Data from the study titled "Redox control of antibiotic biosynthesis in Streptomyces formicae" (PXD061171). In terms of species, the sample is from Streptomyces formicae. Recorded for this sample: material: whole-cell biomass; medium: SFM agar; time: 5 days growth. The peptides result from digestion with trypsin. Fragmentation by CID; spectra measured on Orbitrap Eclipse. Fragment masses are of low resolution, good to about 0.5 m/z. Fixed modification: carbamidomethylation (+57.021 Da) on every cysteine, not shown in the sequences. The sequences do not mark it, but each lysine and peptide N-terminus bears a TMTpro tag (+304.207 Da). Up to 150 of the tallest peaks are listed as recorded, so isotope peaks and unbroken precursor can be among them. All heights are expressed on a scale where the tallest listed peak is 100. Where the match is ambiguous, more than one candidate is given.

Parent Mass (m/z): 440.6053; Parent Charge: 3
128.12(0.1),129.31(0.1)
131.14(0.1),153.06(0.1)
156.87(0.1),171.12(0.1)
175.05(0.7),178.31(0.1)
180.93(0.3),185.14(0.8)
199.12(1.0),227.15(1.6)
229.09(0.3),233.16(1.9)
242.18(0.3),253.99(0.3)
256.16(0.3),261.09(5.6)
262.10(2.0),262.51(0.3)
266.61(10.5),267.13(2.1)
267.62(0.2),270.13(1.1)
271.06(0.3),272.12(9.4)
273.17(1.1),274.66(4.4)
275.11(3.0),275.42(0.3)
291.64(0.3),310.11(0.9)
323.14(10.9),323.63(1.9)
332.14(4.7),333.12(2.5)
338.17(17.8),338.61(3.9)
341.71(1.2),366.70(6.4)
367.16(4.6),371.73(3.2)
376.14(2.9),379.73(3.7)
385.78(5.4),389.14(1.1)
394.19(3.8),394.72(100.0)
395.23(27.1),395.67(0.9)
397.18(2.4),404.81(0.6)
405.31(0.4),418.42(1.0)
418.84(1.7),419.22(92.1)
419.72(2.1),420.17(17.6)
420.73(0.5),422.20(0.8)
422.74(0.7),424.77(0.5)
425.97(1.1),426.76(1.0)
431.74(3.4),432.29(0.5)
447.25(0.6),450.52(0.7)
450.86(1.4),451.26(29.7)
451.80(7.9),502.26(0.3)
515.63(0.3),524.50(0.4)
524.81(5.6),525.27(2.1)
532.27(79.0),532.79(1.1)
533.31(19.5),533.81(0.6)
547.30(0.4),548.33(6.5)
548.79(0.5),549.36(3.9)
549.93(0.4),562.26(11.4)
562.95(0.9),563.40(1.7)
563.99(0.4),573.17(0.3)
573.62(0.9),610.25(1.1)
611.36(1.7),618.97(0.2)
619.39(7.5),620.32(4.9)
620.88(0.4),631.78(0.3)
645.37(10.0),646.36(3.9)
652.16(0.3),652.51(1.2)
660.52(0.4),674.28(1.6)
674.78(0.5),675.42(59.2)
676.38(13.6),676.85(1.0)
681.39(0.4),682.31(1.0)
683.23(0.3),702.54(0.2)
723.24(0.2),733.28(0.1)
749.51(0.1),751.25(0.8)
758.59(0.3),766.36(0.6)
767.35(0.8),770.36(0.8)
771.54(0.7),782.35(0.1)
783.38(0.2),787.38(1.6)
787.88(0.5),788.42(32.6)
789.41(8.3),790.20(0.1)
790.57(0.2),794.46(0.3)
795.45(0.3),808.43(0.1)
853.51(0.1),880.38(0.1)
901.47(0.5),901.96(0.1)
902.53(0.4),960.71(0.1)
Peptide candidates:
#1 AADLLLFPR: 99%
Molecular formula: C56[13C]7H103N13[15N]2O15
Precursor error: +0.5 ppm
Share of listed intensity explained: 71%
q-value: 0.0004
Measured neutral mass: 1318.794 Da
Order taken from the database: A2-D3, P8-R9
Fragment matches: y2 (272.12); y3 (419.22); y4 (532.27); y4^2 (266.61); y5 (645.37); y5^2 (323.14); y6^2 (379.73); b1 (376.14); b3 (562.26); b4 (675.42); b4^2 (338.17); b5 (788.42); b5^2 (394.72); b6^2 (451.26); b7^2 (524.81); b5-H2O^2 (385.78); y5 iso1 (646.36); b4 iso1 (676.38); b5 iso1 (789.41)